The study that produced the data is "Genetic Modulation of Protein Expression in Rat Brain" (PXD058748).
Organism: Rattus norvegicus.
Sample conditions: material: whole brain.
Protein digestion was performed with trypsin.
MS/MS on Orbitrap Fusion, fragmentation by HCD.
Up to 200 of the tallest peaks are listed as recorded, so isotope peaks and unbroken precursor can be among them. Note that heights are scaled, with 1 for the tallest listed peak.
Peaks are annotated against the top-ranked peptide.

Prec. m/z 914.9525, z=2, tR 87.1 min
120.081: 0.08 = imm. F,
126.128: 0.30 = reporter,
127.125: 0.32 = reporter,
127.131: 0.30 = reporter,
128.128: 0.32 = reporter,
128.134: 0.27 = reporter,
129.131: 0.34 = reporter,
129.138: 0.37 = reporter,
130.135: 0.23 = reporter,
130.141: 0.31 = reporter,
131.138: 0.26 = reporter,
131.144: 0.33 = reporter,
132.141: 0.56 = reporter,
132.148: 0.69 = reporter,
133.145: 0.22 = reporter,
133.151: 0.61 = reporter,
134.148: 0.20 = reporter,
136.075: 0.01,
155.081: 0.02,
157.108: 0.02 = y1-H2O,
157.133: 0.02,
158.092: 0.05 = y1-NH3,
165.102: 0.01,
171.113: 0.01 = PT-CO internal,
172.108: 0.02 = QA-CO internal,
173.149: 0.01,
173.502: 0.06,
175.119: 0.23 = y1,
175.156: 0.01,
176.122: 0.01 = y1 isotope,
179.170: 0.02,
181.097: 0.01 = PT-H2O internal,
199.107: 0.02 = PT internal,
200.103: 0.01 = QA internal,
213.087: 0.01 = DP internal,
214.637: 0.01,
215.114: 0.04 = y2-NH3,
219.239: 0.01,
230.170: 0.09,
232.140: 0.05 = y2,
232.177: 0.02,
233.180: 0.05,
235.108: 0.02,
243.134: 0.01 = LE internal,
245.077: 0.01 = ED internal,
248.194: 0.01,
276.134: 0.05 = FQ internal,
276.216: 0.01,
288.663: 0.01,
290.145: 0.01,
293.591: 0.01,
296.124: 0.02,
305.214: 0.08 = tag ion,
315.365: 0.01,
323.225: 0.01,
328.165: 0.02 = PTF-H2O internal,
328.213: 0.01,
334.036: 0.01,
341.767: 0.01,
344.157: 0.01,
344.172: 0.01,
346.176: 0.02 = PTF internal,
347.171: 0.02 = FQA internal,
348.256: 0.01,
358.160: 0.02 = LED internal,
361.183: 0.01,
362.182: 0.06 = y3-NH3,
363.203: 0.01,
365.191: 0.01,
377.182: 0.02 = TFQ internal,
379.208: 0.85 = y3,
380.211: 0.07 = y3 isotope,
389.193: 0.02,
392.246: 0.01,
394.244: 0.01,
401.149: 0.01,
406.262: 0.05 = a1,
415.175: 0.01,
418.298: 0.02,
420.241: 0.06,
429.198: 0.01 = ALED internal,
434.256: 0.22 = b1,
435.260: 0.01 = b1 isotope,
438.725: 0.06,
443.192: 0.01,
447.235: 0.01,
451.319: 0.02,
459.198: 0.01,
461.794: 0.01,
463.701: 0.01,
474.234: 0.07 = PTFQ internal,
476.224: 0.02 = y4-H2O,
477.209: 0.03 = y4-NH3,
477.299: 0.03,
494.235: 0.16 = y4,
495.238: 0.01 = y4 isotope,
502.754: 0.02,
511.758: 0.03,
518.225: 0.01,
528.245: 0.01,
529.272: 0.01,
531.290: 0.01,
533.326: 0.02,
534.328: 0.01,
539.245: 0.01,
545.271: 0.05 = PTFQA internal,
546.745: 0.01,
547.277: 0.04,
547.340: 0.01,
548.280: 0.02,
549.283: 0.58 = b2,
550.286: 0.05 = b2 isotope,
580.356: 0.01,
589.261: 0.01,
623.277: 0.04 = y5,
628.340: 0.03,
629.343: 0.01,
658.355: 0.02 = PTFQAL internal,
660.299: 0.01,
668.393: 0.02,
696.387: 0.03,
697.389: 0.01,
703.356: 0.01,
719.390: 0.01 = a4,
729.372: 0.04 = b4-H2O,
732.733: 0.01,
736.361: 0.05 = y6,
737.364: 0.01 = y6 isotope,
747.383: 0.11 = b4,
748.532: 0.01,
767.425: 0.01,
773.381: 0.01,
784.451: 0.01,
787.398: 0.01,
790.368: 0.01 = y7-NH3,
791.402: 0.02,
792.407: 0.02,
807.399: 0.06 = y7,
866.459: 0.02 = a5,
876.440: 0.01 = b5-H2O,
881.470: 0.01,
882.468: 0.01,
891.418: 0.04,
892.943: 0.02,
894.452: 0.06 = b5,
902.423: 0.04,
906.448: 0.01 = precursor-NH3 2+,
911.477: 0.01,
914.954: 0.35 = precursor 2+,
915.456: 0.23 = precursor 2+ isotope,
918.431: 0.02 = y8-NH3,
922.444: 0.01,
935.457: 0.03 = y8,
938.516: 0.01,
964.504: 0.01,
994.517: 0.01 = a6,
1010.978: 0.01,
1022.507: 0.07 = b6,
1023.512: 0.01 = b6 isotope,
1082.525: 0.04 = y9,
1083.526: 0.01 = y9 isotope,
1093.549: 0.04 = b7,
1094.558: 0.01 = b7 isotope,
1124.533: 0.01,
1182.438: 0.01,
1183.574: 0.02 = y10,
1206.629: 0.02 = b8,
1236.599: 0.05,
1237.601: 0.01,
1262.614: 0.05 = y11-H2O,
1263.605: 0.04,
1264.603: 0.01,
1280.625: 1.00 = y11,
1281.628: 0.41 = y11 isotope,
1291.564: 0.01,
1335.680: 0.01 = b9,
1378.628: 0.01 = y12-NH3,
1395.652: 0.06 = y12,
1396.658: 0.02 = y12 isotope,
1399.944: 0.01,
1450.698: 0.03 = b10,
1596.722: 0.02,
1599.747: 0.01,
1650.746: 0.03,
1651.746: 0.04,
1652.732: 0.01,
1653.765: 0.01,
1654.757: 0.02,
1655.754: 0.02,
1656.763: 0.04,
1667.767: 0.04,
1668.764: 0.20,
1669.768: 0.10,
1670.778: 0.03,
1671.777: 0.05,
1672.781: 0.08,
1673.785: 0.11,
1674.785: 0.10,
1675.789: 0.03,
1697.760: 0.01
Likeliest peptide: (+304.21)-EDPTFQALEDFGR (99%)
Mods: a TMTpro tag on the N-terminus | Elemental formula: C75[13C]7H122N18[15N]2O27 | Theoretical neutral mass: 1827.8964 Da | Mass error: -3.2 ppm | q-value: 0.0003 | Source protein: Spectrin alpha chain, erythrocytic 1 (Spta1, D4A678) | Organism: Rattus norvegicus | Observed mass: 1827.890 Da | Residues the ladder does not order: none